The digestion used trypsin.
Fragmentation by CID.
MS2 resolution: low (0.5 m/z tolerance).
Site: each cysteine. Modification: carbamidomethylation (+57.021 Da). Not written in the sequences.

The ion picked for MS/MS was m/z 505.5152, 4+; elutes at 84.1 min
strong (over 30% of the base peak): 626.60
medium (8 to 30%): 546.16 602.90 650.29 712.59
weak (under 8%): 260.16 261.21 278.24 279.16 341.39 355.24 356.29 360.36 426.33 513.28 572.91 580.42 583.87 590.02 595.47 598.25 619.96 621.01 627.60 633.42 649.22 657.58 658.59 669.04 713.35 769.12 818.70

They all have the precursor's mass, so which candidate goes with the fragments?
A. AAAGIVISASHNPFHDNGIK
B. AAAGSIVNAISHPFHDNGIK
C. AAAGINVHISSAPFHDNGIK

Answer: A, AAAGIVISASHNPFHDNGIK. Matched b and y ions: 14 for A, 9 for B and 9 for C.

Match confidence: 99%
Ion assignments:
a5	356.29
y5 or y15+++	546.16
y16+++	583.87
y17+++	602.90
y18+++	626.60
y11++	633.42
y19+++	650.29
y13++	712.59
y14++	769.12
y15++	818.70